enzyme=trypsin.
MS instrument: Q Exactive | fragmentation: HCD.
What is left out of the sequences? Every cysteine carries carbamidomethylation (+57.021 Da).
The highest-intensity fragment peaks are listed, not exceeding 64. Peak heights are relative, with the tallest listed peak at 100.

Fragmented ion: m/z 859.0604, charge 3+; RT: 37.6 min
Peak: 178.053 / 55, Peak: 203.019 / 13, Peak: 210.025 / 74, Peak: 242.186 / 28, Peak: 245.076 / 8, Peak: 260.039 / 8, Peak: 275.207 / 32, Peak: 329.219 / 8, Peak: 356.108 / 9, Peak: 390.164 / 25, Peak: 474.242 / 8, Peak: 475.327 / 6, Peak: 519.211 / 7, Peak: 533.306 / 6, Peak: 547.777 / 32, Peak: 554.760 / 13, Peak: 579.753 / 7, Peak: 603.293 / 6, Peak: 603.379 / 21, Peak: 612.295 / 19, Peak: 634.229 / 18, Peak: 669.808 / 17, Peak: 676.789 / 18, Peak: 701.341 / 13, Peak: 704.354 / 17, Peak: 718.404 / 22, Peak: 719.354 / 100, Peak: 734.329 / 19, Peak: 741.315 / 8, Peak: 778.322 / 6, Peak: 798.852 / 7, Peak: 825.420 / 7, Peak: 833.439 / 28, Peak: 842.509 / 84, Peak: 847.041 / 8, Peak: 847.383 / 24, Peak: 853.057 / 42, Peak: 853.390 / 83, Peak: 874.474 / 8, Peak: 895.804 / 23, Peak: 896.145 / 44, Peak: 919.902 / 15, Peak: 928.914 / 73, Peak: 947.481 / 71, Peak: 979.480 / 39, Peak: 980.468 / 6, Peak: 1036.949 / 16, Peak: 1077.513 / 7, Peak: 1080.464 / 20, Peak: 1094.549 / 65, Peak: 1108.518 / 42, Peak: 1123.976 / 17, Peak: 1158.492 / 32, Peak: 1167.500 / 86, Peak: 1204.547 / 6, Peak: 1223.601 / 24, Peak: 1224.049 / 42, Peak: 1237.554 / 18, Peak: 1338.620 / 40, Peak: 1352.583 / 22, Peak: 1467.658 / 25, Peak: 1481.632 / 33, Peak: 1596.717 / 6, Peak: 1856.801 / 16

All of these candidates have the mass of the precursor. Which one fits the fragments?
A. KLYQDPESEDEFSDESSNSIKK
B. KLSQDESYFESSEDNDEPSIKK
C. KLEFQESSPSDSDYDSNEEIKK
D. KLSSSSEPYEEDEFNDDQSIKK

Candidate D. b and y ion matches: 10 for A, 8 for B, 4 for C and 35 for D.

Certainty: 0.99
Marked peaks:
242.19: b(2)
245.08: internal ED
275.21: y(2)
329.22: b(3)
390.16: internal EPY
474.24: y(8) 2+
475.33: y(4)
519.21: internal EPYE
547.78: y(9) 2+
554.76: b(10) 2+
603.29: y(10)-H2O 2+
603.38: y(5)
612.30: y(10) 2+
669.81: y(11) 2+
676.79: b(12) 2+
701.34: b(7)-H2O
718.40: y(6)
719.35: b(7)
734.33: y(12) 2+
741.32: b(13) 2+
798.85: y(13) 2+
833.44: y(7)
853.06: precursor-H2O 3+
853.39: precursor-NH3 3+
919.90: y(15)-H2O 2+
928.91: y(15) 2+
947.48: y(8)
979.48: b(9)
1036.95: y(17) 2+
1077.51: y(9)-NH3
1080.46: y(18) 2+
1094.55: y(9)
1108.52: b(10)
1123.98: y(19) 2+
1158.49: y(20)-H2O 2+
1167.50: y(20) 2+
1223.60: y(10)
1224.05: y(21) 2+
1237.55: b(11)
1338.62: y(11)
1352.58: b(12)
1467.66: y(12)
1481.63: b(13)
1596.72: y(13)
1856.80: y(15)